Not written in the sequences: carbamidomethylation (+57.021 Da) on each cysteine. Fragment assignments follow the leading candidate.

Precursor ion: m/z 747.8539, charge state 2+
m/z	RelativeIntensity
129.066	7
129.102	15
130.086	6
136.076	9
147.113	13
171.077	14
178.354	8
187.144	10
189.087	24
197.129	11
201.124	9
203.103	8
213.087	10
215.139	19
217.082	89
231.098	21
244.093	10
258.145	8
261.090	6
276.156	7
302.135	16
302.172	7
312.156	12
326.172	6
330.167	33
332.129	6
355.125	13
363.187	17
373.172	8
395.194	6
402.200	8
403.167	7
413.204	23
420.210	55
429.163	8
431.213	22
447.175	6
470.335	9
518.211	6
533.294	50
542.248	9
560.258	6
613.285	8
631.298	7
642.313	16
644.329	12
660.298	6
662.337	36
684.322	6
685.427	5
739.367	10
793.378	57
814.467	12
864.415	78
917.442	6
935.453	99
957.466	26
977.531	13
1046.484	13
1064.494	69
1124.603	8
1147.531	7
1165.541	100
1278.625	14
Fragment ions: 147.113 is y1 +K; 276.156 is y2 +E; 363.187 is y3 +S; 420.210 is y4 +G; 533.294 is y5 +L; 662.337 is y6 +E; 793.378 is y7 +M; 864.415 is y8 +A; 935.453 is y9 +A; 1064.494 is y10 +E; 1165.541 is y11 +T; 1278.625 is y12 +I; 217.082 is b2 +TD; 330.167 is b3 +I; 431.213 is b4 +T; 560.258 is b5 +E; 631.298 is b6 +A; 129.102 is y1-H2O; 130.086 is y1-NH3; 258.145 is y2-H2O; 402.200 is y4-H2O; 644.329 is y6-H2O; 917.442 is y9-H2O; 1046.484 is y10-H2O; 1147.531 is y11-H2O; 312.156 is b3-H2O; 413.204 is b4-H2O; 542.248 is b5-H2O; 613.285 is b6-H2O; 684.322 is b7-H2O; 189.087 is a2; 302.172 is a3; 187.144 is internal IT-CO; 197.129 is internal IT-H2O; 203.103 is internal TE-CO; 213.087 is internal TE-H2O; 215.139 is internal IT; 231.098 is internal TE; 261.090 is internal ME; 302.135 is internal TEA; 332.129 is internal AME; 373.172 is internal TEAA; 403.167 is internal EAAM
Peptide candidates:
1. TDITEAAMELGSEK (0.99)
Modified residues: none | Molecular formula: C61H103N15O26S | Calculated mass: 1493.6919 Da | Explained intensity: 83% | Cleavages seen: 12 of 13 | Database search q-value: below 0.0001 | Protein match: Nucleoid-associated protein At2g24020, chloroplastic (STIC2, O82230) | Position in protein: 127-140 | Measured neutral mass: 1493.693 Da
Further peaks fit a co-eluting peptide: QDQFYETNPLLK (2+), giving 244.093 is b2; 470.335 is y4; 685.427 is y6; 814.467 is y7; 977.531 is y8; 1124.603 is y9

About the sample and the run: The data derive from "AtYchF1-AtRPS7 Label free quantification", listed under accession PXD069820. This one is from Arabidopsis thaliana. Total protein from 11-day-old whole seedlings, chloroform-methanol precipitation, urea lysis, DTT/iodoacetamide, overnight tryptic digestion, C18 desalting; label-free LC-MS/MS on an Orbitrap Fusion Lumos. Sample details: material: whole seedlings; time: 11 days old. The peptides come from proteins digested with trypsin. Note that the data were acquired on Orbitrap Fusion Lumos with HCD fragmentation.